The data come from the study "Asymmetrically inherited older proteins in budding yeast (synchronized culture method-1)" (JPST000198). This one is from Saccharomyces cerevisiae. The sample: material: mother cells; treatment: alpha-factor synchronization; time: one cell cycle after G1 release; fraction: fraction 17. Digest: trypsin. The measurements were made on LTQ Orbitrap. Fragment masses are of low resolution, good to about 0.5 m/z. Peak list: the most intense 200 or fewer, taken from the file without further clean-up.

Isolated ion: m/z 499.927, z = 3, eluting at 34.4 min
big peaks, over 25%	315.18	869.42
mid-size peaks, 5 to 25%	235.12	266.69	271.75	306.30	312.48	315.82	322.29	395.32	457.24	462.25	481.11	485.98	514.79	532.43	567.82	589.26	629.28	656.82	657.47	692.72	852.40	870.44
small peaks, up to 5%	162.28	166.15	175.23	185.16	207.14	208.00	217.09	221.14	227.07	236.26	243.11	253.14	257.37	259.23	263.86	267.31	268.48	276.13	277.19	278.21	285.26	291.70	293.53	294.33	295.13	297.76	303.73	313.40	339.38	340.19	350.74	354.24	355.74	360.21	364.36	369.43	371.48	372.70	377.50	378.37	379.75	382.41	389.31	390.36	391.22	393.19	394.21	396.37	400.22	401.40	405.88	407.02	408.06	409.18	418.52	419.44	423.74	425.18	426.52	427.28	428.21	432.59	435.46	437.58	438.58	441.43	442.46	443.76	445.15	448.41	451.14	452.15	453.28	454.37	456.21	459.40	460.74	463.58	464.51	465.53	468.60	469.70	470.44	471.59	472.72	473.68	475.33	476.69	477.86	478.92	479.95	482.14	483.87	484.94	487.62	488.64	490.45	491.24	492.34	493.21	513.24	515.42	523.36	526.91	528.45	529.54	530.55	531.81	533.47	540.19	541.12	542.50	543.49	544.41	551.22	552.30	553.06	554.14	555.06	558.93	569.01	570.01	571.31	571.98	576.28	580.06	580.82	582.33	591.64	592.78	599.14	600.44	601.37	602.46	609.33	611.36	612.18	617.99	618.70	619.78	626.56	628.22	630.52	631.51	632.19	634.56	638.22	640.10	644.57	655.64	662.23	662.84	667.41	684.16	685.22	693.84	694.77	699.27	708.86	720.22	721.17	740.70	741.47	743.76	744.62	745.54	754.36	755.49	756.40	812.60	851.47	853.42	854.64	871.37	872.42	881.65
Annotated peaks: y4(2+) (266.69); y5(2+) (315.18); y3 (395.32); y3+i (396.37); y7(2+) (441.43); b6-17 (453.28); b6-17+i (454.37); y12(3+) (462.25); y8(2+) (514.79); y4 (532.43); y4+i (533.47); y9(2+) (571.31); y5 (629.28); y12(2+) (692.72); b8 (754.36); b9 (869.42); b9+i (870.44)
Best candidate: GGAGNIFHDPHLTR[Label:13C(6)] (confidence 0.99)
Theoretical neutral mass: 1496.7580 Da
Intensity explained: 48%
Backbone bonds with an ion: 8 of 13
From protein: Protein PAR32 (PAR32, Q12515)
Protein positions: 73-86
Order not fixed by the main ion series: A3-N5, L12-R14